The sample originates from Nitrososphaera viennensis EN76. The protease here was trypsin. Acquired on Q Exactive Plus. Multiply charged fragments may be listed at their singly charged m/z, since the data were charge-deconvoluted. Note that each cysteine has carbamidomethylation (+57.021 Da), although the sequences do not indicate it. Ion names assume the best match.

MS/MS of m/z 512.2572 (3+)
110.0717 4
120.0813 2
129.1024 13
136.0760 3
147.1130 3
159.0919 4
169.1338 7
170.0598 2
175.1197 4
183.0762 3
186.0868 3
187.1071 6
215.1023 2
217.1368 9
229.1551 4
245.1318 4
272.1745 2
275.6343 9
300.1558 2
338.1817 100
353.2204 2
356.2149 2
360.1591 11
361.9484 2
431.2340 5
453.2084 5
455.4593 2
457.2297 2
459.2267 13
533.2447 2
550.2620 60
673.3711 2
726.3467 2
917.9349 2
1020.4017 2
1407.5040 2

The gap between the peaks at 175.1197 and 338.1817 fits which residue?
Gap of 163.0620 observed, consistent with residue mass 163.0633 for tyrosine (Y).

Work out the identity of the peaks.
175.1197 [y1 +R], 338.1817 [y2 +Y], 453.2084 [y3 +D], 550.2620 [y4 +P], 275.6343 [y4++], 245.1318 [b2 +IM], 360.1591 [b3 +D], 459.2267 [b4 +V], 217.1368 [a2], 431.2340 [a4], 186.0868 [int(AN)], 187.1071 [int(DV-CO)], 215.1023 [int(DV)], 457.2297 [int(DVIE)], 136.0760 [immonium Y]

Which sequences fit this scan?
  IMDVIEANVPDYR, probability 99%

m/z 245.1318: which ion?
What appears at m/z 245.1318 is b2, namely the first 2 residues (IM), charge 1+.

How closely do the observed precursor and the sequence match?
The m/z should be 512.2572 in theory, so the error is 0.0 ppm.

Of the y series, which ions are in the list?
y1, y2, y3 and y4.

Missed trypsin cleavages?
Missed sites: 0.